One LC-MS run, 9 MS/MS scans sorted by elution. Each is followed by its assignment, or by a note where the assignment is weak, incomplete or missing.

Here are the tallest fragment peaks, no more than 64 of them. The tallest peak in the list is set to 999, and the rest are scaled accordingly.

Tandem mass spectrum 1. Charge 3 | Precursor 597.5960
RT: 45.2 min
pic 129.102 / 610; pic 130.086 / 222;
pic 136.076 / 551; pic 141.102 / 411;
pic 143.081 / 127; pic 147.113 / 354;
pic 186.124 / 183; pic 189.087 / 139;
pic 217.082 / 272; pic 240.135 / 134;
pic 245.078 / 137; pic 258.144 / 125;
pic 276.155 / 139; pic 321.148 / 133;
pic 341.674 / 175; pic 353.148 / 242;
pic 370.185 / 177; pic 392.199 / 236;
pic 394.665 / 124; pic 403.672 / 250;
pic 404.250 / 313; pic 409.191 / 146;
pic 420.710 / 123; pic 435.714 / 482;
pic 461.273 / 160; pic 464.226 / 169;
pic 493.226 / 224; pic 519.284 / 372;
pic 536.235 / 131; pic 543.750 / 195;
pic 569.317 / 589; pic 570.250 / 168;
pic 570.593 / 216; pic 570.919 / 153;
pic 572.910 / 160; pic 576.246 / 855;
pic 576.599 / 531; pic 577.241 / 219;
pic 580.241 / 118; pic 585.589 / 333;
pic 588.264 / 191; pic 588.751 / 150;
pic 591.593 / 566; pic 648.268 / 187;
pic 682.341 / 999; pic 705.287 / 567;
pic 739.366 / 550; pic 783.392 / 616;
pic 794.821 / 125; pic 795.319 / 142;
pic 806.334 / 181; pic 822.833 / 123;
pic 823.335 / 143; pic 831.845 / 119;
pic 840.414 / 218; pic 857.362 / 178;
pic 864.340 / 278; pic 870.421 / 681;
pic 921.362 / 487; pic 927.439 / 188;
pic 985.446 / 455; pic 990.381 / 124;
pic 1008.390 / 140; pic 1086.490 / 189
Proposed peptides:
1. KQM[Oxidation]D[Carbamidomethyl]ETDSTYDKEK | 50%
2. [Carbamidomethyl]-KQM[Oxidation]DETDSTYDKEK | 10%
3. K[Carbamidomethyl]QM[Oxidation]DETDSTYDKEK | 10%
4. KQM[Oxidation]DE[Carbamidomethyl]TDSTYDKEK | 5%
Localization is not certain.
Interpreted peaks (first sequence): 147.113 (y1), 276.155 (y2), 404.250 (y3), 682.341 (y5), 341.674 (y5(2+)), 783.392 (y6), 392.199 (y6(2+)), 870.421 (y7), 435.714 (y7(2+)), 985.446 (y8), 493.226 (y8(2+)), 1086.490 (y9), 543.750 (y9(2+)), 831.845 (y13(2+)), 576.246 (b4), 705.287 (b5), 353.148 (b5(2+)), 806.334 (b6), 403.672 (b6(2+)), 921.362 (b7), 1008.390 (b8), 822.833 (b13(2+)), 129.102 (y1-H2O), 130.086 (y1-NH3), 258.144 (y2-H2O), 823.335 (y13-NH3(2+)), 240.135 (b2-NH3), 394.665 (b6-H2O(2+)), 857.362 (b7-CH4SO), 990.381 (b8-H2O), 591.593 (prec-H2O(3+)), 189.087 (internal ST), 217.082 (internal TD), 536.235 (internal YDKE), 136.076 (imm Y)

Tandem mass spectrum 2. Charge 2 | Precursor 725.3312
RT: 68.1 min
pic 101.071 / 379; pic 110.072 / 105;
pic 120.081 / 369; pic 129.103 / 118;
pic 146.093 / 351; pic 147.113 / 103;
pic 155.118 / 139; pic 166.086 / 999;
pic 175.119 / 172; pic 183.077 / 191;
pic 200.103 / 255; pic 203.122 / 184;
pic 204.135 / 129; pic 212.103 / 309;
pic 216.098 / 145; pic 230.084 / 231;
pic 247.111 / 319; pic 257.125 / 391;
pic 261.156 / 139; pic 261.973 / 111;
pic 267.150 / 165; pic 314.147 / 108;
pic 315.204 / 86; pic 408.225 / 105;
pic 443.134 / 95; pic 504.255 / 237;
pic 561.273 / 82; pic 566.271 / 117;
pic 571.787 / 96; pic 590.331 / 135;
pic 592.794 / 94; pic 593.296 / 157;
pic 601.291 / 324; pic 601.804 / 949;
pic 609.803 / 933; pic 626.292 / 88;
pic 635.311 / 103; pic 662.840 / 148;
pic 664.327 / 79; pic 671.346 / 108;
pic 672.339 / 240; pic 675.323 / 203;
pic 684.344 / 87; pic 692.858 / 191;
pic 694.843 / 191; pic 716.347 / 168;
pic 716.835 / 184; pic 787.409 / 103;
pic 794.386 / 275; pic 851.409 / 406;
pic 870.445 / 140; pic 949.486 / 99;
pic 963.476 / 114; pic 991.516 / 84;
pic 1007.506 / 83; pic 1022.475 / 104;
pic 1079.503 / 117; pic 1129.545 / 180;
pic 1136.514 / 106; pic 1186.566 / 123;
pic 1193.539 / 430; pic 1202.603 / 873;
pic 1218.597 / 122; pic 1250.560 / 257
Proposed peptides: unassigned

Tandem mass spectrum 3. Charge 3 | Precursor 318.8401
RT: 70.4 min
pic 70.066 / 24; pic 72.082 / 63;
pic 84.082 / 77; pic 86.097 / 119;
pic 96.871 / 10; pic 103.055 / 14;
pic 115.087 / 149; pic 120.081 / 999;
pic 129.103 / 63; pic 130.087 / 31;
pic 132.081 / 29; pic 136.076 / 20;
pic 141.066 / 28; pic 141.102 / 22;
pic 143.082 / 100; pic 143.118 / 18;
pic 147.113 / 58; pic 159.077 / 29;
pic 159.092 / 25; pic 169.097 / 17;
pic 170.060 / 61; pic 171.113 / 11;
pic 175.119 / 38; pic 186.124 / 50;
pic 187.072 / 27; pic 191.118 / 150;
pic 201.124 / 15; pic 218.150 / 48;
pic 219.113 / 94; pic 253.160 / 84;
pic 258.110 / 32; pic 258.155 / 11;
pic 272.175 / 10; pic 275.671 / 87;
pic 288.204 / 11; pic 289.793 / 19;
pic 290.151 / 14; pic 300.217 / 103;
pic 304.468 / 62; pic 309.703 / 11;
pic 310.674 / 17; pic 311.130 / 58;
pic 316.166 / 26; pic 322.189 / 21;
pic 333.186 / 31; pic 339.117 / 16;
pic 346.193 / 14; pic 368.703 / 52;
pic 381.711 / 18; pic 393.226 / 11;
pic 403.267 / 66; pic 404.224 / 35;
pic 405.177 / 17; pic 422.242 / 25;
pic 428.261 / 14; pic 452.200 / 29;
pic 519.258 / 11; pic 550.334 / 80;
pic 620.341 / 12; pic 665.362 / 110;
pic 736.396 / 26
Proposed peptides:
1. FAADFK[Carbamidomethyl]AK | 90%
Precursor mass error: +1.5 ppm
Interpreted peaks: 147.113 (y1), 218.150 (y2), 403.267 (y3), 550.334 (y4), 275.671 (y4(2+)), 665.362 (y5), 333.186 (y5(2+)), 736.396 (y6), 368.703 (y6(2+)), 404.224 (y7(2+)), 219.113 (b2), 290.151 (b3), 405.177 (b4), 129.103 (y1-H2O), 130.087 (y1-NH3), 201.124 (y2-NH3), 191.118 (a2), 115.087 (internal AA-CO), 143.082 (internal AA), 159.077 (internal AD-CO), 187.072 (internal AD), 258.110 (internal AAD), 519.258 (internal ADFK[Carbamidomethyl]), 84.082 (imm K-NH3), 120.081 (imm F)

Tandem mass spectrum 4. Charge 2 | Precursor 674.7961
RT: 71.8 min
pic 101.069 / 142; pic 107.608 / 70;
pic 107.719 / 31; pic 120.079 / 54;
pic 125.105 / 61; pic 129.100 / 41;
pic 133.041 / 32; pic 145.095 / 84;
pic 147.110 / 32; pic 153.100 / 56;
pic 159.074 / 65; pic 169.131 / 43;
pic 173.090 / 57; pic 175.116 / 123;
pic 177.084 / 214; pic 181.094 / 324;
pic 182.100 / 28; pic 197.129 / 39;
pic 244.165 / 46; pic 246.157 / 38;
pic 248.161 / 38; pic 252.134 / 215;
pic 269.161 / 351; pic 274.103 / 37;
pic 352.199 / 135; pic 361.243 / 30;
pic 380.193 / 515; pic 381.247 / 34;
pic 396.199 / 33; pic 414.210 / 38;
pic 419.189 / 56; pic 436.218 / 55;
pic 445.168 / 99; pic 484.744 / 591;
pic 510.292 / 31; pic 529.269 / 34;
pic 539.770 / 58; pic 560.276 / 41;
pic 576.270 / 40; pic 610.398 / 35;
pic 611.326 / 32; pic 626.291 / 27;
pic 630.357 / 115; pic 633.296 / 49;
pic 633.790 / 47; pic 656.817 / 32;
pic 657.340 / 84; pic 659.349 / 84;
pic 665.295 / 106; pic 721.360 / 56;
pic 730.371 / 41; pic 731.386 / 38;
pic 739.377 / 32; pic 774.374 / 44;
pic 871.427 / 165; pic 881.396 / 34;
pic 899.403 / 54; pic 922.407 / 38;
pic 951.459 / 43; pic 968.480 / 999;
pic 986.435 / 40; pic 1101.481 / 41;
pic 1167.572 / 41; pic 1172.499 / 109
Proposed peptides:
1. EAGRPDLC[Carbamidomethyl]SN[Deamidated]ASA | 90%
Precursor mass error: +3.8 ppm
Interpreted peaks: 177.084 (y2), 414.210 (b4), 626.291 (b6), 739.377 (b7), 899.403 (b8), 986.435 (b9), 1172.499 (b11), 159.074 (y2-H2O), 396.199 (b4-H2O), 721.360 (b7-H2O), 881.396 (b8-H2O), 173.090 (a2)

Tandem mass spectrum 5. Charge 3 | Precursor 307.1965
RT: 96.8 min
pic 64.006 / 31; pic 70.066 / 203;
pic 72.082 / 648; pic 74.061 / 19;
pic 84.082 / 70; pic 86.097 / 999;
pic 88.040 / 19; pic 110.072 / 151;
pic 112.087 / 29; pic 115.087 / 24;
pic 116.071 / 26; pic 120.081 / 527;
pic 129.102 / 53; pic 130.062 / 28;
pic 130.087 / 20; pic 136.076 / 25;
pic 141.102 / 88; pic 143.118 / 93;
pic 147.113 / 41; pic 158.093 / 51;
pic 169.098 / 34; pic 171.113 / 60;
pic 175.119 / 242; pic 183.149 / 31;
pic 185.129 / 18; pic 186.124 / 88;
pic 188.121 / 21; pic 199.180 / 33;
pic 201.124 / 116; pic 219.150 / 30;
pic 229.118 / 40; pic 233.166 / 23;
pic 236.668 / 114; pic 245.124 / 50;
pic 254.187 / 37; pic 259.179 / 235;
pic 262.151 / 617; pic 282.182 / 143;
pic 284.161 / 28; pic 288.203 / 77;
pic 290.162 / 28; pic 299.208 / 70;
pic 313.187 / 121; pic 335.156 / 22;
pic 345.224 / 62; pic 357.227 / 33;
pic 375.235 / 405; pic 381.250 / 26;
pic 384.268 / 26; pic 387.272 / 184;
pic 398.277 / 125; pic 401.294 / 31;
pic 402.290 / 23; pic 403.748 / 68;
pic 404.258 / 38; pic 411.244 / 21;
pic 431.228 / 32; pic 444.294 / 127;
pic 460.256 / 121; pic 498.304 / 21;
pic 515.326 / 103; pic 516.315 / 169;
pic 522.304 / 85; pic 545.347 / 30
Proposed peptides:
1. LK[Carbamidomethyl]VFLSR | 45%
2. [Carbamidomethyl]-LKVFLSR | 30%
Localization is not certain.
Interpreted peaks (first sequence): 175.119 (y1), 262.151 (y2), 375.235 (y3), 188.121 (y3(2+)), 522.304 (y4), 403.748 (y6(2+)), 299.208 (b2), 398.277 (b3), 545.347 (b4), 158.093 (y1-NH3), 245.124 (y2-NH3), 357.227 (y3-H2O), 282.182 (b2-NH3), 141.102 (b2-H2O(2+)), 381.250 (b3-NH3), 201.124 (internal LS), 72.082 (imm V), 86.097 (imm L/I), 112.087 (imm R-NH3), 120.081 (imm F)

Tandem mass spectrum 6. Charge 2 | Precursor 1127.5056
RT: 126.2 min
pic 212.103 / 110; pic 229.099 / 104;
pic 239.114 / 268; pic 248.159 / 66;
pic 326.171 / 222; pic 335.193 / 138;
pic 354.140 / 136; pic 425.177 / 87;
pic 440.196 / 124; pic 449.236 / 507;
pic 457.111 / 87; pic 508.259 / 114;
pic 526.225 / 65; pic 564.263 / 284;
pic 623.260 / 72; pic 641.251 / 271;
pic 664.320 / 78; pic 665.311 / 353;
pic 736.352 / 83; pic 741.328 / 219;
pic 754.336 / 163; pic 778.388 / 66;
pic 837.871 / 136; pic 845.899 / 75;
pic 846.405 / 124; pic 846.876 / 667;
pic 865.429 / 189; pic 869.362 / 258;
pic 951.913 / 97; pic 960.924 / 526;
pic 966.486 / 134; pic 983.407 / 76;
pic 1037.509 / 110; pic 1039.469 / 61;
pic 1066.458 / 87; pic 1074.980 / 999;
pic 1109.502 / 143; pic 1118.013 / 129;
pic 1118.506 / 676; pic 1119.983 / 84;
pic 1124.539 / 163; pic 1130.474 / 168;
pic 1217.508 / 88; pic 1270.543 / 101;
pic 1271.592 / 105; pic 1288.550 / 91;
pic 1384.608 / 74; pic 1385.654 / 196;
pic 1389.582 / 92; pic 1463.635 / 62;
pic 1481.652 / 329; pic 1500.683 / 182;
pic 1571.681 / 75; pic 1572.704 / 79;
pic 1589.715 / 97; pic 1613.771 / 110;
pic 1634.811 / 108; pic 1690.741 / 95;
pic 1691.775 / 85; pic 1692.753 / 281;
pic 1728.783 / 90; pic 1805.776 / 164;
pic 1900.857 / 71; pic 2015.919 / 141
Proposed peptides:
1. HTDATDIDNFSATSITN[Deamidated]NSTK | 98%
Precursor mass error: -3.0 ppm
Interpreted peaks: 248.159 (y2), 335.193 (y3), 449.236 (y4), 564.263 (y5), 665.311 (y6), 778.388 (y7), 865.429 (y8), 966.486 (y9), 1037.509 (y10), 1124.539 (y11), 1271.592 (y12), 1385.654 (y13), 1500.683 (y14), 1613.771 (y15), 1728.783 (y16), 1900.857 (y18), 2015.919 (y19), 239.114 (b2), 354.140 (b3), 425.177 (b4), 526.225 (b5), 641.251 (b6), 754.336 (b7), 869.362 (b8), 983.407 (b9), 1130.474 (b10), 1217.508 (b11), 1288.550 (b12), 1389.582 (b13), 1589.715 (b15), 1690.741 (b16), 1805.776 (b17), 1270.543 (b12-H2O), 1571.681 (b15-H2O), 1572.704 (b15-NH3), 951.913 (b18-NH3(2+)), 1118.506 (prec-H2O(2+))

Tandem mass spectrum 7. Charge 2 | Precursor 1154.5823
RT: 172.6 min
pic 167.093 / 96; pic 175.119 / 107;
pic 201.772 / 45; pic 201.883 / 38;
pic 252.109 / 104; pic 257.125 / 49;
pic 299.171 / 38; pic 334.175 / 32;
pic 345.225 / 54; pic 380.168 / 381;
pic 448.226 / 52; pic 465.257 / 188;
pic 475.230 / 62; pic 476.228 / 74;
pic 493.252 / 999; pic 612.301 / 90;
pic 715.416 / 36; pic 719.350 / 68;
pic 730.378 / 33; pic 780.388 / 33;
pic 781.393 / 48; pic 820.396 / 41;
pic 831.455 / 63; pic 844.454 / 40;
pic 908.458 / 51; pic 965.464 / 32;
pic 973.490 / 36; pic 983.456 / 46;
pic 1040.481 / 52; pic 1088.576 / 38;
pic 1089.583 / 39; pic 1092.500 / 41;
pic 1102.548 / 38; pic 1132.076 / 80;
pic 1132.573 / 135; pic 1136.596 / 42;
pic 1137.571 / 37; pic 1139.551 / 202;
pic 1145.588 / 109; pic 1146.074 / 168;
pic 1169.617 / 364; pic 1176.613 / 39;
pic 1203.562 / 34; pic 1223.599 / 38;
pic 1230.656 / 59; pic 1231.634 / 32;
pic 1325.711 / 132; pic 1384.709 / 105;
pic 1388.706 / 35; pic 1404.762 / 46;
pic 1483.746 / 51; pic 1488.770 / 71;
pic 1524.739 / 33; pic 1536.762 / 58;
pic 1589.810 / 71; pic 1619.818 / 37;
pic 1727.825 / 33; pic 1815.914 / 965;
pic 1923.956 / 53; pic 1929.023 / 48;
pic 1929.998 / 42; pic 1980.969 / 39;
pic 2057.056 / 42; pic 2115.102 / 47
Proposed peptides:
1. [Carbamidomethyl]-HGGAIPETYGVPVEEIQEGIR | 55%
2. H[Carbamidomethyl]GGAIPETYGVPVEEIQEGIR | 15%
Localization is not certain.
Interpreted peaks (first sequence): 175.119 (y1), 345.225 (y3), 715.416 (y6), 844.454 (y7), 973.490 (y8), 1169.617 (y10), 1325.711 (y12), 1488.770 (y13), 1589.810 (y14), 1815.914 (y16), 908.458 (y16(2+)), 2057.056 (y19), 252.109 (b2), 380.168 (b4), 493.252 (b5), 719.350 (b7), 820.396 (b8), 983.456 (b9), 1040.481 (b10), 1139.551 (b11), 167.093 (a1), 465.257 (a5), 1145.588 (prec-H2O(2+)), 1146.074 (prec-NH3(2+)), 299.171 (internal GGAI)

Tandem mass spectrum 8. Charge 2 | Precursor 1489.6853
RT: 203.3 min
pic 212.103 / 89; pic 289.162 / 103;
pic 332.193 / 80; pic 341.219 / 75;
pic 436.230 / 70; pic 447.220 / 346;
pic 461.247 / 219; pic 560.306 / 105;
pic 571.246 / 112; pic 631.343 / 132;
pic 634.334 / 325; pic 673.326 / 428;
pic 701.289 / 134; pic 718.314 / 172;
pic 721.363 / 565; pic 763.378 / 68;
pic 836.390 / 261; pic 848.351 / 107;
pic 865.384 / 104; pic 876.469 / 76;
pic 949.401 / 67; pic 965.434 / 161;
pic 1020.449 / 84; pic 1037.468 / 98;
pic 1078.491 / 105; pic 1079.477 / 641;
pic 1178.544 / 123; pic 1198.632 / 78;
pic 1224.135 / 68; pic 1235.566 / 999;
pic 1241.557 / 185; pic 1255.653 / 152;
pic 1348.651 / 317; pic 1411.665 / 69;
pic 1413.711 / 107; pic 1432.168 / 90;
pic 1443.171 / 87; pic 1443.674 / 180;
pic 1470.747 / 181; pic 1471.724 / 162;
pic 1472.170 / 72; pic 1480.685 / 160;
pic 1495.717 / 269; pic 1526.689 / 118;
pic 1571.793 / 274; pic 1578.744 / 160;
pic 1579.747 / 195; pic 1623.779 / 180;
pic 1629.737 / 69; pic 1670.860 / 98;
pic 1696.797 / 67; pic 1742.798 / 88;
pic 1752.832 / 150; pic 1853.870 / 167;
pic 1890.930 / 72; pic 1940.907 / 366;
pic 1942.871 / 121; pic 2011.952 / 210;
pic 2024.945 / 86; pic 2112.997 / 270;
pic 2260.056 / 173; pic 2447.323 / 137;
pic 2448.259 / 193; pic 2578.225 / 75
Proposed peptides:
1. NPTSGNFFTASTEQFIGVNEDSPTFNR at M+1 | 99%
Interpreted peaks: 289.162 (y2), 436.230 (y3), 634.334 (y5), 721.363 (y6), 836.390 (y7), 965.434 (y8), 1079.477 (y9), 1178.544 (y10), 1235.566 (y11), 1348.651 (y12), 1495.717 (y13), 1623.779 (y14), 1752.832 (y15), 1853.870 (y16), 1940.907 (y17), 2011.952 (y18), 2112.997 (y19), 2260.056 (y20), 1432.168 (y26(2+)), 212.103 (b2), 571.246 (b6), 718.314 (b7), 865.384 (b8), 1037.468 (b10), 1629.737 (b15), 1742.798 (b16), 701.289 (b7-NH3), 848.351 (b8-NH3), 949.401 (b9-NH3), 1020.449 (b10-NH3), 1480.685 (prec-NH3(2+))

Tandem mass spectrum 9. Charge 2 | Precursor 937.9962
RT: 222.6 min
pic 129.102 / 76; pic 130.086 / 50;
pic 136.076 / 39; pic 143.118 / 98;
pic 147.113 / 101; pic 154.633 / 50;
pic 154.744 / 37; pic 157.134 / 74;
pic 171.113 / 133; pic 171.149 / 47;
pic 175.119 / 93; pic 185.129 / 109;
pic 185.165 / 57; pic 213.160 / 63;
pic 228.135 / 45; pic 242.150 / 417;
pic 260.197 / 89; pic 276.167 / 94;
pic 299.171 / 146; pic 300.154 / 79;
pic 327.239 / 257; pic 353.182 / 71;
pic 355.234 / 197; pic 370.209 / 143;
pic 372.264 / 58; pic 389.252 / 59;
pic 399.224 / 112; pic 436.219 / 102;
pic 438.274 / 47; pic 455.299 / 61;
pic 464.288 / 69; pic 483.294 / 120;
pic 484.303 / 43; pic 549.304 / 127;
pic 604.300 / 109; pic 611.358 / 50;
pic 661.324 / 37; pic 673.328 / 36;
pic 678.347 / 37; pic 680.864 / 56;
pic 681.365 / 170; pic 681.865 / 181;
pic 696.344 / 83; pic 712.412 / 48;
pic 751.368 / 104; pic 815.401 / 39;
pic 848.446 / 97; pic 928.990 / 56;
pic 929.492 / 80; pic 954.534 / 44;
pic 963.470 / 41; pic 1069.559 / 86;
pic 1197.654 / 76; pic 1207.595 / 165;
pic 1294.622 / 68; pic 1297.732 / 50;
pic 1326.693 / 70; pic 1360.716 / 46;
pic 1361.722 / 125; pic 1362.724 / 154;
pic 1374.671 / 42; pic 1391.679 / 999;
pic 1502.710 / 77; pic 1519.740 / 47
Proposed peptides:
1. ALGLQPSPFDC[Carbamidomethyl]WLITR at M+1 | 90%
Interpreted peaks: 175.119 (y1), 276.167 (y2), 389.252 (y3), 848.446 (y6), 963.470 (y7), 1207.595 (y9), 604.300 (y9(2+)), 1294.622 (y10), 1391.679 (y11), 696.344 (y11(2+)), 1519.740 (y12), 185.129 (b2), 242.150 (b3), 355.234 (b4), 483.294 (b5), 1502.710 (y12-NH3), 751.368 (y12-H2O(2+)), 157.134 (a2), 327.239 (a4), 455.299 (a5), 143.118 (internal LG-CO), 171.113 (internal LG), 299.171 (internal GLQ)

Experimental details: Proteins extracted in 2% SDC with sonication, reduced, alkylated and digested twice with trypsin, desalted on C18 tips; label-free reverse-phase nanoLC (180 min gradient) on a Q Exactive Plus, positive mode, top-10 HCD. Sample conditions: organism: Synechococcus; treatment: cyanophage infection. Cleavage enzyme: trypsin. Fragment ions were generated by HCD.